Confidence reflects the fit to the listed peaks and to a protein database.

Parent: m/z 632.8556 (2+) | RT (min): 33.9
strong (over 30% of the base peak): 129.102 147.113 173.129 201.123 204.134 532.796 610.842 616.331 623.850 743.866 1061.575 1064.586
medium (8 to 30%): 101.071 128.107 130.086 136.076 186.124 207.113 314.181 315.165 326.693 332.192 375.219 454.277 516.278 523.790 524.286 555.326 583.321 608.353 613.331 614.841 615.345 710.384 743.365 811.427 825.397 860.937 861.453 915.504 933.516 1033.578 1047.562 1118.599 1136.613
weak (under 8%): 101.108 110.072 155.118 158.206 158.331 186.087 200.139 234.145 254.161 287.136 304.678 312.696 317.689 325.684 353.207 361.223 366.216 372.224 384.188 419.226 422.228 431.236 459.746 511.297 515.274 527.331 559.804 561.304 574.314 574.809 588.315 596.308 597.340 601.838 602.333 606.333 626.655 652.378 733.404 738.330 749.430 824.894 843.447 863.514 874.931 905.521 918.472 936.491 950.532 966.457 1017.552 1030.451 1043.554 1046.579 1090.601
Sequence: VTPRTPPPSQGK
Conf.: confident, 99%
Mods: none
Monoisotopic mass: 1263.6935 Da
Explained intensity: 69%
Bond coverage: 10 of 11
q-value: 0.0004
Species: Mus musculus
Neutral mass: 1263.697 Da
Specificity: one end was not made by the enzyme
Stretches of unproven order: P3-R4
Matched peaks: 147.113 -> y1; 204.134 -> y2; 332.192 -> y3; 419.226 -> y4; 516.278 -> y5; 613.331 -> y6; 710.384 -> y7; 811.427 -> y8; 1064.586 -> y10; 532.796 -> y10^2; 583.321 -> y11^2; 201.123 -> b2; 454.277 -> b4; 555.326 -> b5; 652.378 -> b6; 326.693 -> b6^2; 749.430 -> b7; 375.219 -> b7^2; 933.516 -> b9; 1061.575 -> b10; 1118.599 -> b11; 559.804 -> b11^2; 129.102 -> y1-18; 130.086 -> y1-17; 186.124 -> y2-18; 314.181 -> y3-18; 315.165 -> y3-17; 596.308 -> y6-17; 1046.579 -> y10-18; 1047.562 -> y10-17; 523.790 -> y10-18^2; 524.286 -> y10-17^2; 574.314 -> y11-18^2; 574.809 -> y11-17^2; 317.689 -> b6-18^2; 366.216 -> b7-18^2; 915.504 -> b9-18; 1043.554 -> b10-18; 173.129 -> a2; 527.331 -> a5; 905.521 -> a9; 1033.578 -> a10; 1090.601 -> a11; 623.850 -> prec-18^2; 186.087 -> int QG; 254.161 -> int PR; 101.071 -> immonium Q; 101.108 -> immonium K

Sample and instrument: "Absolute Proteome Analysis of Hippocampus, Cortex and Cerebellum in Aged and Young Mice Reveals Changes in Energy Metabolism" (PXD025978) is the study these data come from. Origin (species): Mus musculus. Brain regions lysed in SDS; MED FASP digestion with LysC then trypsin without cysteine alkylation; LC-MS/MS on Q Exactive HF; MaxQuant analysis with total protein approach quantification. The sample: strain: C57BL/10J; extract: SDS lysate, MED FASP LysC and trypsin digest. The digesting enzyme was trypsin. Mass spectrometer: Q Exactive HF. Fragmentation method: HCD.